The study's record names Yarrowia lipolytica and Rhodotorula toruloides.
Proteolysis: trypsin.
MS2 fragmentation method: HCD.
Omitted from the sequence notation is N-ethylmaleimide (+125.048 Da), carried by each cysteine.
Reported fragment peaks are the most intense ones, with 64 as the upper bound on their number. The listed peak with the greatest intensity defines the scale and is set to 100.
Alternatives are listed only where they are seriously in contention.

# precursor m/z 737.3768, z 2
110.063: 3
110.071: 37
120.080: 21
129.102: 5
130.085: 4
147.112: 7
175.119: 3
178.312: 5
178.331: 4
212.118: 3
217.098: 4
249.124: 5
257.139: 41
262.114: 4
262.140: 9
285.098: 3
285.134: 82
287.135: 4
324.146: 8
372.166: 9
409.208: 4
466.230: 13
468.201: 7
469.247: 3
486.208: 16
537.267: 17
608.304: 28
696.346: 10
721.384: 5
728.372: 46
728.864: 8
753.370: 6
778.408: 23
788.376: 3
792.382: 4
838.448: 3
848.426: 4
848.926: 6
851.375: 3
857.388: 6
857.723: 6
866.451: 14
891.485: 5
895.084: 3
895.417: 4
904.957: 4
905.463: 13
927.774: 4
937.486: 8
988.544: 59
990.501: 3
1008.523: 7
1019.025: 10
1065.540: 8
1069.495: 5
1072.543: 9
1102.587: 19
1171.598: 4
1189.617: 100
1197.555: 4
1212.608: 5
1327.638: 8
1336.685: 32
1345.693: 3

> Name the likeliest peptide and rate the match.
HFSNPIGIAAGFDK [0.99]

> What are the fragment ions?
imm H: 110.071
imm F: 120.080
y1-H2O: 129.102
y1-NH3: 130.085
y1: 147.112
a2: 257.139
y2: 262.140
b2: 285.134
b3: 372.166
y3: 409.208
y4: 466.230
b4-H2O: 468.201
b9 2+: 469.247
b4: 486.208
y5: 537.267
y6: 608.304
b6: 696.346
y7: 721.384
p-H2O 2+: 728.372
p-NH3 2+: 728.864
b7: 753.370
y8: 778.408
b8: 866.451
y9: 891.485
b9: 937.486
y10: 988.544
b10: 1008.523
b11: 1065.540
y11: 1102.587
y12-H2O: 1171.598
y12: 1189.617
b12: 1212.608
b13: 1327.638
y13: 1336.685

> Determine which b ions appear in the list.
b2, b3, b4, b6, b7, b8, b9, b10, b11, b12 and b13.

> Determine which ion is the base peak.
The peak at m/z 1189.617 comes from y12, that is, the last 12 residues (SNPIGIAAGFDK), charge 1+.

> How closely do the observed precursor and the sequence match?
Theoretical m/z = 737.3779, thus error = -1.5 ppm.